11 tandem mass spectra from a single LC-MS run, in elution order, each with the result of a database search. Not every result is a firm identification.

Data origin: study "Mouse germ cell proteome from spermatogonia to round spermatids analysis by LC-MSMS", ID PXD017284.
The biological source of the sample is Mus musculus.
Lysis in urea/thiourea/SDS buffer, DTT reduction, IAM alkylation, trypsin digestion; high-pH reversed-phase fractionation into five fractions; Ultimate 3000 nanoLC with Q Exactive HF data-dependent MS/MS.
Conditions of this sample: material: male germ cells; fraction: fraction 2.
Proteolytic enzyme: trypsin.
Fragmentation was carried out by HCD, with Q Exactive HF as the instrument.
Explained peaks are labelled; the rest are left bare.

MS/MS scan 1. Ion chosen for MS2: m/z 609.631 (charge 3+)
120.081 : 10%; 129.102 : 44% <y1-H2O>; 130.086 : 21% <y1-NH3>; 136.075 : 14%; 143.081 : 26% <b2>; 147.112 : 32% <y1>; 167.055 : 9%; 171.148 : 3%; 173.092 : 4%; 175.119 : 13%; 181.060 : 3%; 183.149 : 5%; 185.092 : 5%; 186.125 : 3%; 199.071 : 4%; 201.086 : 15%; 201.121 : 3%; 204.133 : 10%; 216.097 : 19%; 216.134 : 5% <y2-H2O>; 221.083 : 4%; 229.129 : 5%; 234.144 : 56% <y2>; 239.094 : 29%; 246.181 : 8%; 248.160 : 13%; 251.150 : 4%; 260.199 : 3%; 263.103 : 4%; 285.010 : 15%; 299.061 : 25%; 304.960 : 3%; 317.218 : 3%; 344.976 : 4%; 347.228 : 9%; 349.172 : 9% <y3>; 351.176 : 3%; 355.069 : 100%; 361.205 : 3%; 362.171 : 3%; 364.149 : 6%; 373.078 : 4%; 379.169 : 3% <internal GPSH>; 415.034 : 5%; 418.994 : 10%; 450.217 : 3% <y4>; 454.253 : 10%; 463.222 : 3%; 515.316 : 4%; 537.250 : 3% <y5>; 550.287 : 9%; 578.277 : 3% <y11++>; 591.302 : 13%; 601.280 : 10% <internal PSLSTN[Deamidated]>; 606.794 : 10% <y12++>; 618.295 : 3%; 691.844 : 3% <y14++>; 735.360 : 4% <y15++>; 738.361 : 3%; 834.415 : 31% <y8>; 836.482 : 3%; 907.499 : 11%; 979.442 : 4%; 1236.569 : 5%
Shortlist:
- AASQSGLGPSHPSLSTN[Deamidated]SK	very strong, 99%
Elemental formula: C75H123N23O30
Protein's organism: Mus musculus
Stretches of unproven order: S3-Q4, G6-L7, P9-H11, P12-L14

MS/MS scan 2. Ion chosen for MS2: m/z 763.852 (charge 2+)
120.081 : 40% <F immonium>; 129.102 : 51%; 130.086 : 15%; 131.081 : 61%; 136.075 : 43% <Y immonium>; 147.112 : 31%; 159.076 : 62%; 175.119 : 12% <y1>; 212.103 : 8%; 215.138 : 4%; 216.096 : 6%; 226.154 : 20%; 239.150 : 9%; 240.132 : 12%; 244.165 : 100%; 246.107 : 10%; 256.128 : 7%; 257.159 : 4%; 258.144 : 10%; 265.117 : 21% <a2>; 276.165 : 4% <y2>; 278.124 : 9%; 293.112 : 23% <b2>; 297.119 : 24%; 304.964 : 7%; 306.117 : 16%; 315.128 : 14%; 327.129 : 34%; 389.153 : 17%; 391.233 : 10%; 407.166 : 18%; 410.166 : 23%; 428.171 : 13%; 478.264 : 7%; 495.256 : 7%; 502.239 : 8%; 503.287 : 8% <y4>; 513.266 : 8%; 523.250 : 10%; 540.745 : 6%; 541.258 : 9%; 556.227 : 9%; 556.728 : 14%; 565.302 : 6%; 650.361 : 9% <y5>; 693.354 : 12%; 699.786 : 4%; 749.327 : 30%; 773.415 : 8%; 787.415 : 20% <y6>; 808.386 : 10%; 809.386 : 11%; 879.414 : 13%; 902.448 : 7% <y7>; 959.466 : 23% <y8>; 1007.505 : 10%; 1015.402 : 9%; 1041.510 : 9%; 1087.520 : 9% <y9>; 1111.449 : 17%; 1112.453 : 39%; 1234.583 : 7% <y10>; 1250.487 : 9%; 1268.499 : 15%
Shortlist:
- YEFQGN[Deamidated]HFQVTR	very strong, 98%
Elemental formula: C69H95N19O21
Stretches of unproven order: Y1-E2, Q9-V10

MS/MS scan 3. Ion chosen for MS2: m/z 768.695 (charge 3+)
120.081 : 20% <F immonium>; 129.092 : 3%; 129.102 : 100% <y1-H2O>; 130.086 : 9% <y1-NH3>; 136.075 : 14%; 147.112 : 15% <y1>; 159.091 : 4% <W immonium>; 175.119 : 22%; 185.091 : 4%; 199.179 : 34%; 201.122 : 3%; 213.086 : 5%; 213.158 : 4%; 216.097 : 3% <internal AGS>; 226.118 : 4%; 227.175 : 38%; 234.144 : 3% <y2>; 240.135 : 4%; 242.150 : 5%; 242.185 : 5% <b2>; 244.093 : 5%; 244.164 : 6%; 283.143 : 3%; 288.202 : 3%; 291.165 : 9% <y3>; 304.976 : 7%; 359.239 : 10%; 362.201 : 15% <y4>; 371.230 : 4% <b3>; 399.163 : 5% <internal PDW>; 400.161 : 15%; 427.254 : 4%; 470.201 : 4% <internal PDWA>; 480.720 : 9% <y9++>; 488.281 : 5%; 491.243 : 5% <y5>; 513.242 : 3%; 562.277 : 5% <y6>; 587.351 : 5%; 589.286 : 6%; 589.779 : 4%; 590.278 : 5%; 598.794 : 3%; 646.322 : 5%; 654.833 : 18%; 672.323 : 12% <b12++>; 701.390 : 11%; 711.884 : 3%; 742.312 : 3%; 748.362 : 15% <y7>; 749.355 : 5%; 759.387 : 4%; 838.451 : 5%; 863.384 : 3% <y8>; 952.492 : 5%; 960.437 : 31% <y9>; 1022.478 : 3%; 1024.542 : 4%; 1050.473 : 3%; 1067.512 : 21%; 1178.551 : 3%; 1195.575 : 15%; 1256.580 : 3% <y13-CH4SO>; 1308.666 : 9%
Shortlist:
- LKEEFQHAM[Oxidation]GGVPDWAEAGSK as its M+1 isotope	very strong, 99%
Elemental formula: C101H151N27O33S
Protein's organism: Mus musculus
Stretches of unproven order: L1-K2, E4-V12

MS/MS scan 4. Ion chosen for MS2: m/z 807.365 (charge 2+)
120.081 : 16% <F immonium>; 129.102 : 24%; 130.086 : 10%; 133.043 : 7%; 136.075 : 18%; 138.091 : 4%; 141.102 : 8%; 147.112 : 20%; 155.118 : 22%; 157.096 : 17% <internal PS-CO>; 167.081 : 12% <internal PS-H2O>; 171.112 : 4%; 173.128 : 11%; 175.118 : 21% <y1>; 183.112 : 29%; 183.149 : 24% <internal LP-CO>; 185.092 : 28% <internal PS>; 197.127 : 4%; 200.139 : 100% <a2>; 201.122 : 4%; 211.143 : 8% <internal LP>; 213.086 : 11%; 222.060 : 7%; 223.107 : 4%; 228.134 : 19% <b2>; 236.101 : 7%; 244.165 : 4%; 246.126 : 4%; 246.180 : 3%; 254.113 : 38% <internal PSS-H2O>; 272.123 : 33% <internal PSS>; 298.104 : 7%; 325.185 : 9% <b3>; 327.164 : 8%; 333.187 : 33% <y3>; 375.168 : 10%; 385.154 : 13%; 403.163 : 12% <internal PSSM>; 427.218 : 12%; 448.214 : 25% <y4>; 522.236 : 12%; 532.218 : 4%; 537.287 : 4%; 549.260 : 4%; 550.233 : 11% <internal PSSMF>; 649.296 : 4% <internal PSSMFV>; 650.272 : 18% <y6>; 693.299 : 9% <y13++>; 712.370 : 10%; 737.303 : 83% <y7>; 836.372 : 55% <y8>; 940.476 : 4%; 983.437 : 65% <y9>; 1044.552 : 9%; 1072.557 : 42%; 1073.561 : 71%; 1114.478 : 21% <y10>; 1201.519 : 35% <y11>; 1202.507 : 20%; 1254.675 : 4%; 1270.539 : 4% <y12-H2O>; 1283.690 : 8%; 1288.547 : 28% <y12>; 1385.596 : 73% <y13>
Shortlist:
- NLPSSMFVSSDDASR as its M+1 isotope	very strong, 99%
Elemental formula: C66H105N19O26S
Protein's organism: Mus musculus
Stretches of unproven order: N1-L2, S10-D11, A13-S14

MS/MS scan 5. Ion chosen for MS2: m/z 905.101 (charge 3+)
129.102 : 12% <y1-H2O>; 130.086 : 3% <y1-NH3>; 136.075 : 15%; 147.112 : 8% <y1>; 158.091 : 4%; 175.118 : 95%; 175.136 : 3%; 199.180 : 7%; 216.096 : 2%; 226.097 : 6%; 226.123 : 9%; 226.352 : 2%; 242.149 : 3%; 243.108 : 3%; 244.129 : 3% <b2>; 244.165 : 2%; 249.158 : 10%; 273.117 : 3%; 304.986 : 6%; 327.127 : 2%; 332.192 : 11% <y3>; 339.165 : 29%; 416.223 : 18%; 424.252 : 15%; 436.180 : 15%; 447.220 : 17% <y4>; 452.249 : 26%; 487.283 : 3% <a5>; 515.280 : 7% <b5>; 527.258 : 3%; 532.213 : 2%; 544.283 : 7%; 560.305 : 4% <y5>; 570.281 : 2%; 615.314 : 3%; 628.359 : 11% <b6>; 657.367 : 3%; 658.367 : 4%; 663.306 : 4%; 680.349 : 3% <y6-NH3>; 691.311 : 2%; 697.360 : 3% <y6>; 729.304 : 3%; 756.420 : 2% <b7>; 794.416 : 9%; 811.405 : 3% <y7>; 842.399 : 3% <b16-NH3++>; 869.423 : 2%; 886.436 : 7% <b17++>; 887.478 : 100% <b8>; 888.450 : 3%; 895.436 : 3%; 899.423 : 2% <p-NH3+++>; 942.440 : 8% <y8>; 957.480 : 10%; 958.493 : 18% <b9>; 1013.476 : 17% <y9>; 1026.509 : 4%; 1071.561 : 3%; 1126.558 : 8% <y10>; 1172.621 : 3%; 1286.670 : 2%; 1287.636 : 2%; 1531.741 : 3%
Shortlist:
- KDSALIQMADGNQSQLAMNHLN[Deamidated]GQK	very strong, 99%
Elemental formula: C111H185N35O40S2
Protein's organism: Mus musculus
Stretches of unproven order: K1-D2, S3-L5, D10-Q15, G23-Q24

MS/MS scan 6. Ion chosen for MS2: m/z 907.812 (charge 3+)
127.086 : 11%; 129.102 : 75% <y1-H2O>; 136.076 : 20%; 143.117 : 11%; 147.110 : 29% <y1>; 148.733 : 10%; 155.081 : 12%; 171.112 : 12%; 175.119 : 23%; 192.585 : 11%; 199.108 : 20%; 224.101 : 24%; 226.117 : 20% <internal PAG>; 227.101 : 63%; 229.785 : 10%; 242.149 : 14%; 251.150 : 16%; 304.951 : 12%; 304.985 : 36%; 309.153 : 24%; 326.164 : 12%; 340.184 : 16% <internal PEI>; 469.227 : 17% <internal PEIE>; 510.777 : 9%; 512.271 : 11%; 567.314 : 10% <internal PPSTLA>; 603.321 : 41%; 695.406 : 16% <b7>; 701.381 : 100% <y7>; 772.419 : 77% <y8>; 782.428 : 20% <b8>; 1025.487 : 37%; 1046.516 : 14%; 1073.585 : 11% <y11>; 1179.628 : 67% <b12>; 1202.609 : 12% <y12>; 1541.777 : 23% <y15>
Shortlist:
- KPPSTLASPQTAPEIETSIAPAGESIK as its M+1 isotope	strong, 90%
Elemental formula: C119H198N30O42
Stretches of unproven order: K1-A7, P9-A12, P13-I15, T17-I19, P21-I26

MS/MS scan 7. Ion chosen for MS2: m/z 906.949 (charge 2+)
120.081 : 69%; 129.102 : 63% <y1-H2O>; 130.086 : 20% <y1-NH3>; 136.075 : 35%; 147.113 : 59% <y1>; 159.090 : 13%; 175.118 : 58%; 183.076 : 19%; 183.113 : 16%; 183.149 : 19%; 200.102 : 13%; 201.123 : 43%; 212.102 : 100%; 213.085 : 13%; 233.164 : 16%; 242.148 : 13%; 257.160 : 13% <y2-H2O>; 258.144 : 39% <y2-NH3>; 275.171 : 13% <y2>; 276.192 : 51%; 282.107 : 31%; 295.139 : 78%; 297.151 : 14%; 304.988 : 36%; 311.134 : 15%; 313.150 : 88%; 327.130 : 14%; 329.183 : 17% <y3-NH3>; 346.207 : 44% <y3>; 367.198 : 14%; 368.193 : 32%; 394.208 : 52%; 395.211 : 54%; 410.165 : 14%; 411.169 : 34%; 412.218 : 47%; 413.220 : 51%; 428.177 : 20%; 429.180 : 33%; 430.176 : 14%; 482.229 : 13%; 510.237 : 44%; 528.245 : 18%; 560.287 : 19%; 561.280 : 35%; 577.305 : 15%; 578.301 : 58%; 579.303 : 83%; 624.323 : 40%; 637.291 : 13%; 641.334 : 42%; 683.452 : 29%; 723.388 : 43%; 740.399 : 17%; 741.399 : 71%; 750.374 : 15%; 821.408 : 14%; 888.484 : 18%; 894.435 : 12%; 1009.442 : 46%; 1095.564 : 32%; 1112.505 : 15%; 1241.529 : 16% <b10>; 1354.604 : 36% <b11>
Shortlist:
- MN[Deamidated]MNILHQEELIAQK	moderate, 65%
- MNMN[Deamidated]ILHQEELIAQK	very weak, 20%
- something unlisted	very weak, 15%
Positional isomers that this scan does not fully resolve.
Protein's organism: Mus musculus

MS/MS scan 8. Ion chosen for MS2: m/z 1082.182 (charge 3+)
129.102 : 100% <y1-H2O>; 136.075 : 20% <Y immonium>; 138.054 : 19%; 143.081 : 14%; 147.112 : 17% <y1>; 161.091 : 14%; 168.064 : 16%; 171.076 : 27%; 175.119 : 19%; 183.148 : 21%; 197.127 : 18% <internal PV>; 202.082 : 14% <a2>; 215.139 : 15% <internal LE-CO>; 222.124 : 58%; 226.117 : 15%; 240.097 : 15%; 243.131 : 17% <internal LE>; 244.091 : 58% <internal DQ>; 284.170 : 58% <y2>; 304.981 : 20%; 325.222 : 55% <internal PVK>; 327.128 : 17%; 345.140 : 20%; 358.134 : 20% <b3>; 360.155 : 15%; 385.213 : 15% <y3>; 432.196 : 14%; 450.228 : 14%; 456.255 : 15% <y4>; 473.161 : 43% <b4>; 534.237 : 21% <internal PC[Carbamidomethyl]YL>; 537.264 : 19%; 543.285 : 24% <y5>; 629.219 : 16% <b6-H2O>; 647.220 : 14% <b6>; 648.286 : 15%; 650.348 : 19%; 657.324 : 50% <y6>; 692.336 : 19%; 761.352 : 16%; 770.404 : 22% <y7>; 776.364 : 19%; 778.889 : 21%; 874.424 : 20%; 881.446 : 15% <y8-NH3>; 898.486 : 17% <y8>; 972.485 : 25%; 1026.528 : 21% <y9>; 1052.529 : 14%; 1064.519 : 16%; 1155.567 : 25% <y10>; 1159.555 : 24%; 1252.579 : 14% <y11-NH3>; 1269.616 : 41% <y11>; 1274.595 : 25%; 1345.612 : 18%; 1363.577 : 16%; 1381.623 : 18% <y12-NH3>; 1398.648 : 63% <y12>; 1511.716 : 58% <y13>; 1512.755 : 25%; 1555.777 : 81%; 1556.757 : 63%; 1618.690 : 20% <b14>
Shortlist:
- NDQDSSPVKPC[Carbamidomethyl]YLNILENEQQLNSATHK as its M+2 isotope	very strong, 99%
Elemental formula: C136H216N40O50S
Protein's organism: Mus musculus
Stretches of unproven order: N1-Q3, P7-N14

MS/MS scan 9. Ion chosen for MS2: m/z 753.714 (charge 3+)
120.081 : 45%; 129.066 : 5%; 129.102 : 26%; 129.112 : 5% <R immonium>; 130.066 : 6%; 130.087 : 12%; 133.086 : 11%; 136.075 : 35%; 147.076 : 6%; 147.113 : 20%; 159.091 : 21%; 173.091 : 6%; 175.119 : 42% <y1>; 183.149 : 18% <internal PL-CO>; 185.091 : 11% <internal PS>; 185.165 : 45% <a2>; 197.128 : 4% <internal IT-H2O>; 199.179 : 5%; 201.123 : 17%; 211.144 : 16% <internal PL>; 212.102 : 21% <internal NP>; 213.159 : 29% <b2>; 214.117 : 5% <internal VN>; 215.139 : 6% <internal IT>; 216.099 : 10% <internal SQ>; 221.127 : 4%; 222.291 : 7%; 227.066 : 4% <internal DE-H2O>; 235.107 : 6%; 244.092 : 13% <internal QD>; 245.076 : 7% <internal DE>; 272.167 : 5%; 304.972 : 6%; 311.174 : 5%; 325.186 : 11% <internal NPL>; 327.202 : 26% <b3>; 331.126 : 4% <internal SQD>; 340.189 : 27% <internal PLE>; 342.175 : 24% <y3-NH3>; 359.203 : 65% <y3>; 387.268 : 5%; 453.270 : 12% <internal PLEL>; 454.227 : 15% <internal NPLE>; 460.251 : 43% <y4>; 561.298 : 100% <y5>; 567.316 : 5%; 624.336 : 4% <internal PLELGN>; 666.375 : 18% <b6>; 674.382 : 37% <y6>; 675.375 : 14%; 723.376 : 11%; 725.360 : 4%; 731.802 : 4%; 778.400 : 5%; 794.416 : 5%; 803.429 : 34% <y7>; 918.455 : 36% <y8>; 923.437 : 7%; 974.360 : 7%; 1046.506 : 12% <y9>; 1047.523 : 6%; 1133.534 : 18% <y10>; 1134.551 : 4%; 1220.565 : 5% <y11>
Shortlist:
- LVNPLELGNSSSQDEITTPSR as its M+2 isotope	very strong, 99%
Elemental formula: C94H157N27O37
Protein's organism: Mus musculus
Stretches of unproven order: L1-V2, P4-E6, L7-S10, P19-S20

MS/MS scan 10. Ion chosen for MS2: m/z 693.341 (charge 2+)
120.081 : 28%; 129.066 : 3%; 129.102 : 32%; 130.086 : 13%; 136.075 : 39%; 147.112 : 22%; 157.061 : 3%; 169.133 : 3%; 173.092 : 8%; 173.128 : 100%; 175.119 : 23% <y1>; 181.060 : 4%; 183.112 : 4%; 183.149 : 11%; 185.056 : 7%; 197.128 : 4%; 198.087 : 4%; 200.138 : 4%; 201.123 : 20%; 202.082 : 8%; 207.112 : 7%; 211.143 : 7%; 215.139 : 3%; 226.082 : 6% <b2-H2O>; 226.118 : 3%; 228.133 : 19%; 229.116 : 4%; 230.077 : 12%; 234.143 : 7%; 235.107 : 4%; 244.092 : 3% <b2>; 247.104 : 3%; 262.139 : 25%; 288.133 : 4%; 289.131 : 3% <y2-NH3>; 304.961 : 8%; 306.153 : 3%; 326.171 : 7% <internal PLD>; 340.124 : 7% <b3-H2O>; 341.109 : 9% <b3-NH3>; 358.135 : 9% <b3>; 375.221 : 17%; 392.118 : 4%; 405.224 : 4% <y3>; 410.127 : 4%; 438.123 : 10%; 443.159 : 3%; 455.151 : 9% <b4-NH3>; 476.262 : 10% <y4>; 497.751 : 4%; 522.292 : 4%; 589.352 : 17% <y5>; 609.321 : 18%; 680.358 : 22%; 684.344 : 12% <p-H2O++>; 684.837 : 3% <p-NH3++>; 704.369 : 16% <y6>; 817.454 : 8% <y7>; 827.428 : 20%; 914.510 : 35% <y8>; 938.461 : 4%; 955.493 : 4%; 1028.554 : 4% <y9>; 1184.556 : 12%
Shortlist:
- QN[Deamidated]NNPLDLAVMR	strong, 90%
- QNN[Deamidated]NPLDLAVMR	very weak, 10%
Positional isomers that this scan does not fully resolve.
Elemental formula: C57H96N18O20S
Protein's organism: Mus musculus
Stretches of unproven order: Q1-N2, V10-M11

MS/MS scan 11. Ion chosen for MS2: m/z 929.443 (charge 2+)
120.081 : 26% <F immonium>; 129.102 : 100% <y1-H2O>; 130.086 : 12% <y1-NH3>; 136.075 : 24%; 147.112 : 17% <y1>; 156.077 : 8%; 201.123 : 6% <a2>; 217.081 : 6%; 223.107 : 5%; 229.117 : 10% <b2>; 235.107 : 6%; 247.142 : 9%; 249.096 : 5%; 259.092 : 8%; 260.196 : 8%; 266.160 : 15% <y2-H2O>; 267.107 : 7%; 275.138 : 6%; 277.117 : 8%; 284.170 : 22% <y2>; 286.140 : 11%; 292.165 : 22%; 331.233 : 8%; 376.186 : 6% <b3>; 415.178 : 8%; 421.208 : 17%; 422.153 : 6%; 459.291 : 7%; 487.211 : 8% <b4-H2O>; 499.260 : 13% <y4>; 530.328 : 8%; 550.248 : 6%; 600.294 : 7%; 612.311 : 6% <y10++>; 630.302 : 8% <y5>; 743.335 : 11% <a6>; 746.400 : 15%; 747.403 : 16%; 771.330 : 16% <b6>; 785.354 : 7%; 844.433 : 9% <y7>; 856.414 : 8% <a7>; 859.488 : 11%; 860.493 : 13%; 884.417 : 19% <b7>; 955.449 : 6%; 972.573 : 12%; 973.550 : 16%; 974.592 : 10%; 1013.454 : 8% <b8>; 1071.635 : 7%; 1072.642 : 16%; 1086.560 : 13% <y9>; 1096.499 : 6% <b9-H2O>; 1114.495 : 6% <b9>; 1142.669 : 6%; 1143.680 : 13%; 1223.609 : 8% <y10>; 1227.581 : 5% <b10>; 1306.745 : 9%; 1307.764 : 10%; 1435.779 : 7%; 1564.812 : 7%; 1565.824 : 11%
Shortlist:
- LDFEEHLETLMSQHK as its M+1 isotope	very strong, 99%
Elemental formula: C81H125N21O27S
Protein's organism: Mus musculus
Stretches of unproven order: L1-D2, S12-Q13